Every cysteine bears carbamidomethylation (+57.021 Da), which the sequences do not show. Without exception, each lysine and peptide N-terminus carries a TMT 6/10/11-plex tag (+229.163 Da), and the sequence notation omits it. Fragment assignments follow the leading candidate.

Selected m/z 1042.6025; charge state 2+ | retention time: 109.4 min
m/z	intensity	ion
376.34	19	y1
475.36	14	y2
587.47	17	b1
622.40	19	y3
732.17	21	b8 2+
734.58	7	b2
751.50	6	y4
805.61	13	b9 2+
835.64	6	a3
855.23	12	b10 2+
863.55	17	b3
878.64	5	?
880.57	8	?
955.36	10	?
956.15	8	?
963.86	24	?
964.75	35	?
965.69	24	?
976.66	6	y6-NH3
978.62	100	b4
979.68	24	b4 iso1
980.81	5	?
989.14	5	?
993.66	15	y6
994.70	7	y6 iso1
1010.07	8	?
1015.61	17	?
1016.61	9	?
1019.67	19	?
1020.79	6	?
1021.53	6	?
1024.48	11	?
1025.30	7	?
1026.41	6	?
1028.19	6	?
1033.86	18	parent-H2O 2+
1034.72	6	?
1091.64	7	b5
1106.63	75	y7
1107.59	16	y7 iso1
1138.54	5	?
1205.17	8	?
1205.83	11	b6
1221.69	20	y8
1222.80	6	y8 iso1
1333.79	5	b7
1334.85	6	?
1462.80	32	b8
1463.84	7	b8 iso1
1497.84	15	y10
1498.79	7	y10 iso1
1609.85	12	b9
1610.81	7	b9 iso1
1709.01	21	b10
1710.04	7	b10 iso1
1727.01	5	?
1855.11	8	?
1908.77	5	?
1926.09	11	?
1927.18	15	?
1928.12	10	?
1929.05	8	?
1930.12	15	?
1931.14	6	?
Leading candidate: KFEDINQEFVK
Conf.: very high
Could also be: none found
PTMs: only the fixed ones
Elemental formula: C88[13C]12H157N18[15N]3O26
Calculated monoisotopic mass: 2083.1922 Da
Cleavages seen: 10 of 10
Source protein: Uveal autoantigen with coiled-coil domains and ankyrin repeats (UACA, Q9BZF9)
Protein positions: 889-899
Residues the ladder does not order: none

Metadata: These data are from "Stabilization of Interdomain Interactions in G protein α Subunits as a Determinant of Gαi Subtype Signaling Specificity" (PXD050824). Source organism: Homo sapiens. Proteins were subjected to digestion with trypsin. Spectra from Orbitrap Fusion, fragmentation method CID. Fragment masses are of low resolution, good to about 0.5 m/z.